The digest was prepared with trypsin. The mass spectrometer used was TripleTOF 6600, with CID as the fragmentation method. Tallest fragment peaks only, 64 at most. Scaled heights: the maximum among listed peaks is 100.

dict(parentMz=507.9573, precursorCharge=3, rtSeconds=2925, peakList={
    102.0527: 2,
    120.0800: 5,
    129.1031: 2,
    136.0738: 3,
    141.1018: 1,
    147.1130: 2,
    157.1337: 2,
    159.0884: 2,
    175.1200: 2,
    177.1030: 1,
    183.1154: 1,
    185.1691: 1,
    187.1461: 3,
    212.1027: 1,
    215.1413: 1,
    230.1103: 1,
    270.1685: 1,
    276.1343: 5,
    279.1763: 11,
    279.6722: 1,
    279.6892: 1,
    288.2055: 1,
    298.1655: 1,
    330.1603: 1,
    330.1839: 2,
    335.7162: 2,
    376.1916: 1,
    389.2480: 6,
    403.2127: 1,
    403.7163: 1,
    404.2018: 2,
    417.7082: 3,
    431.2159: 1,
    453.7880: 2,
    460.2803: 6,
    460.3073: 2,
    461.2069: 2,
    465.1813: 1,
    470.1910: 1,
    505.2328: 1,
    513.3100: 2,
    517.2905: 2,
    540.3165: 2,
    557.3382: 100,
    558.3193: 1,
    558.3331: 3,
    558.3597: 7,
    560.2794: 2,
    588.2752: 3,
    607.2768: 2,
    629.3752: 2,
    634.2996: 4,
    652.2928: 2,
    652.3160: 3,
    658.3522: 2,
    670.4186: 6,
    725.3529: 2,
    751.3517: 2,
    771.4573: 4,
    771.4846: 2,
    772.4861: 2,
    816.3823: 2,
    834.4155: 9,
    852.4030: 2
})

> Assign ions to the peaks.
557.3382: y5
279.1763: y5++
834.4155: b7-H2O
460.2803: y4
670.4186: y6
389.2480: y3
276.1343: b2
120.0800: Imm-F
634.2996: b5-H2O
652.3160: b5
187.1461: int(TI-CO)
175.1200: y1
771.4846: y7
772.4861: y7 13C
335.7162: y6++
540.3165: y5-NH3
215.1413: int(TI)
270.1685: y5-H2O++
288.2055: y2
376.1916: a3
505.2328: b4

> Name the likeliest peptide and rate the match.
FQQTFVTIPATLR
Probability correct: 0.99

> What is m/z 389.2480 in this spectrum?
m/z 389.2480 is due to y3, that is, the last 3 residues (TLR), charge 1+.